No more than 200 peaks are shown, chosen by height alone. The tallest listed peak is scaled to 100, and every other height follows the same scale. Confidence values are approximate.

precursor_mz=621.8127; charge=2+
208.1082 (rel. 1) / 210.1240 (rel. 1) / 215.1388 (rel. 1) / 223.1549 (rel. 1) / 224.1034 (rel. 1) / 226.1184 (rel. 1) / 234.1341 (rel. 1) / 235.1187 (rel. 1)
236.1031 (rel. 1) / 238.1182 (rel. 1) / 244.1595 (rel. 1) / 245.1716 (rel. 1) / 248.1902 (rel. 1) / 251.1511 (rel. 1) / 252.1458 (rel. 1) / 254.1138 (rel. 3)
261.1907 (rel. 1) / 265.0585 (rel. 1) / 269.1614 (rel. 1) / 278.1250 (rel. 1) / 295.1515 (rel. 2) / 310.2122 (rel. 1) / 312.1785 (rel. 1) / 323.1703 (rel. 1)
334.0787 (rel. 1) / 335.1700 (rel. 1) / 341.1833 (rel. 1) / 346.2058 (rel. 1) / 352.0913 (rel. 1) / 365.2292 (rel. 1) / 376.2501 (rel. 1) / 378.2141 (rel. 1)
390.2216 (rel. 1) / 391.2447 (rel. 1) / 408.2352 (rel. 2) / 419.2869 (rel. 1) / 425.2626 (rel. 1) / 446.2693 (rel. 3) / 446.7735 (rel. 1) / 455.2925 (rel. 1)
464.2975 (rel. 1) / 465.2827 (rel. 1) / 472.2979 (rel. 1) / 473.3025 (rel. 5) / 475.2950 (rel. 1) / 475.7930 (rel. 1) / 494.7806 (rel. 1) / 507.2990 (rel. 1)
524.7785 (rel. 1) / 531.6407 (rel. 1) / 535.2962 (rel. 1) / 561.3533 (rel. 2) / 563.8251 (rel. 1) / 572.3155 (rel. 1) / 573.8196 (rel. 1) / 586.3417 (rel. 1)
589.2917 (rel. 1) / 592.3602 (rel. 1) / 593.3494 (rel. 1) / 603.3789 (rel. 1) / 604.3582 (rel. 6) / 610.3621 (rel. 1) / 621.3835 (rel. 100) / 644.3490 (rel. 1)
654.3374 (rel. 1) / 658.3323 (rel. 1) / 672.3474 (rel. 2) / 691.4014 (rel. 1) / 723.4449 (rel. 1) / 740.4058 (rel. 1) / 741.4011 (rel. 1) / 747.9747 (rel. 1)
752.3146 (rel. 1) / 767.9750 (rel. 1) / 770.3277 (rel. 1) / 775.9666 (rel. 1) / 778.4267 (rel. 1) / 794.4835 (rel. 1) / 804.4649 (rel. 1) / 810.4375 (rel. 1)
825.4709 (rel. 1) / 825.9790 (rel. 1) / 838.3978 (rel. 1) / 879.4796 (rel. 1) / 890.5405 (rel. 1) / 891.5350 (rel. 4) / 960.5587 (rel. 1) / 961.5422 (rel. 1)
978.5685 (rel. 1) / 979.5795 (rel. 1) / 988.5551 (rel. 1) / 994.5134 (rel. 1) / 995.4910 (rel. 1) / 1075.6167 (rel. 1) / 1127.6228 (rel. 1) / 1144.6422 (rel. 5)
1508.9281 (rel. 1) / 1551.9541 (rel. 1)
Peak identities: y3 +PQK[Label:2H(4)] at 376.2501, y4 +P at 473.3025, y5 +H at 610.3621, y6 +L at 723.4449, y7 +A at 794.4835, y8 +P at 891.5350, y8 2+ at 446.2693, y9 +S at 978.5685, y10 +P at 1075.6167, b2 +S[Phospho]P at 265.0585, b3 +S at 352.0913, b7 at 770.3277, y4-H2O at 455.2925, y9-H2O at 960.5587, y9-NH3 at 961.5422, b3-H3PO4 at 254.1138, b3-H2O at 334.0787, b7-H3PO4 at 672.3474, b7-H2O at 752.3146, b10-H3PO4 at 994.5134, internal-PPQ at 323.1703, y8 2+ isotope at 446.7735, y9 isotope at 979.5795
Best candidate: S[Phospho]PSPALHPPQK[Label:2H(4)] (99%)
Monoisotopic mass: 1241.6107 Da
Error: +0.1 ppm
Explained intensity: 15%
Backbone bonds with an ion: 8 of 10
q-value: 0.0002
Source protein: 3'-5' RNA helicase YTHDC2 (YTHDC2, Q9H6S0)
Observed mass: 1241.611 Da
Order not fixed by the main ion series: P9-K11

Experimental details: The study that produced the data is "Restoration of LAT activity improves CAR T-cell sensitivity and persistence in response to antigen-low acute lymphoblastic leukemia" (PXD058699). The sample was taken from Homo sapiens. The enzyme used for digestion was trypsin. Measurements were performed with Q Exactive HF-X as the instrument. Peaks come from MaxQuant's processed lists, in which most multiply charged fragments are given as 1+.